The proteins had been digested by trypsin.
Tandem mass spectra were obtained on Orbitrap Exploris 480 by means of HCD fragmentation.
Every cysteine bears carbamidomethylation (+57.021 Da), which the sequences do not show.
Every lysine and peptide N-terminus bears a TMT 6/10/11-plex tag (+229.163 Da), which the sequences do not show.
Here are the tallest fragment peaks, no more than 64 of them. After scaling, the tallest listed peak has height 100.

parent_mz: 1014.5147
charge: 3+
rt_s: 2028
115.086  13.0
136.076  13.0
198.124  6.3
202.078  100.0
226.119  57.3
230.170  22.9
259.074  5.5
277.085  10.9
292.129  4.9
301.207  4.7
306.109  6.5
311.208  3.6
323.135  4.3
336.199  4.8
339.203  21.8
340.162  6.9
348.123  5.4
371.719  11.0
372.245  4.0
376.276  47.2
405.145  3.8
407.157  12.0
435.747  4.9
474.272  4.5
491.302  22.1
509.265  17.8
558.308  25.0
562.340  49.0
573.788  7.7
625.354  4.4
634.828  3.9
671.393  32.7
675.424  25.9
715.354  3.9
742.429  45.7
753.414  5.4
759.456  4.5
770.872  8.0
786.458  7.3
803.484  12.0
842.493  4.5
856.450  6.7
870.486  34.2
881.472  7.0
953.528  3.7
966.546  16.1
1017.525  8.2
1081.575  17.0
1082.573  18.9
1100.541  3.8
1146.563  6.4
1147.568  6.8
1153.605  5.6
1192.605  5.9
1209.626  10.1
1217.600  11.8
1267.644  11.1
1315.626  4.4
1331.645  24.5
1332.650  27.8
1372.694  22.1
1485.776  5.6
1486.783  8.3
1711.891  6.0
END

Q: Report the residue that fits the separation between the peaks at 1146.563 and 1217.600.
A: The interval measures 71.037 and matches alanine (A), residue mass 71.037.

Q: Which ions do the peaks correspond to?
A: 136.076 (imm Y), 198.124 (internal-PQ-CO), 226.119 (internal-PQ), 230.170 (tag ion), 259.074 (internal-M[+15.9949]E-H2O), 277.085 (internal-M[+15.9949]E), 292.129 (internal-YQ), 301.207 (b1+), 339.203 (internal-PQI), 340.162 (internal-NPQ), 348.123 (internal-M[+15.9949]EA), 372.245 (b2+), 376.276 (y1+), 405.145 (internal-QM[+15.9949]E), 407.157 (internal-YQD), 474.272 (y2-NH3+), 491.302 (y2+), 558.308 (b4+), 562.340 (y3+), 671.393 (b5+), 675.424 (y4+), 742.429 (b6+), 786.458 (y5-NH3+), 803.484 (y5+), 842.493 (a7+), 870.486 (b7+), 953.528 (b8-CH4SO+), 966.546 (y6+), 1017.525 (b8+), 1081.575 (y7+), 1082.573 (b9-CH4SO+), 1146.563 (b9+), 1147.568 (b9+ iso1), 1153.605 (b10-CH4SO+), 1192.605 (y8-NH3+), 1209.626 (y8+), 1217.600 (b10+), 1267.644 (b11-CH4SO+), 1331.645 (b11+), 1332.650 (b11+ iso1), 1372.694 (y9+), 1485.776 (y10+), 1486.783 (y10+ iso1)

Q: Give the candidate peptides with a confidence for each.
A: AAGELAQM[+15.9949]EANPQIYQDYQIADK, almost certain

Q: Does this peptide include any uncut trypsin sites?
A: None.